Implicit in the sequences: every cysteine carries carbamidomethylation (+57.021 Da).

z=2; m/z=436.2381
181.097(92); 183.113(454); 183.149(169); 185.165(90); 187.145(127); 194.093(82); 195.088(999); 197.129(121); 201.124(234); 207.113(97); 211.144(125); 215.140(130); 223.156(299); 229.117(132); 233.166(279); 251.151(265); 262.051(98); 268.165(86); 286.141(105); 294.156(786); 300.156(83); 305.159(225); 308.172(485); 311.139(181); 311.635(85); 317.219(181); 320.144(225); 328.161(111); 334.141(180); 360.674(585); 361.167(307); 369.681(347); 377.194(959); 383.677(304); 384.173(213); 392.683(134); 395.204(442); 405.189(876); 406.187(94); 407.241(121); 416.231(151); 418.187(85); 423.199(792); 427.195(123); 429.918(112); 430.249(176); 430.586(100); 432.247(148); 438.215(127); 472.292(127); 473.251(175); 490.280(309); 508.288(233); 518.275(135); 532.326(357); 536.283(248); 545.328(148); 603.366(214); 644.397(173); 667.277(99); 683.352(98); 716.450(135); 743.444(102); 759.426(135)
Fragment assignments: {"y3 +HIF": 416.231, "y4 +G": 473.251, "b3 +GIE": 300.156, "y6-H2O": 683.352}
Likeliest peptide: GIEVGHIF
Est. probability: 0.50
Close rivals: something unlisted (0.50)

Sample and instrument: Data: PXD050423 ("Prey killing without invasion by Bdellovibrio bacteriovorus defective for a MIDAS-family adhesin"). Sample details: organism: Escherichia coli prey with Bdellovibrio bacteriovorus predator; strain: B. bacteriovorus HD100 Δbd0875 on E. coli S17-1; material: empty bdelloplasts enriched by Percoll gradient; genotype: predator deletion of bd0875 (MIDAS adhesin). The enzyme used for digestion was trypsin. Acquisition details: instrument Q Exactive, fragmentation HCD.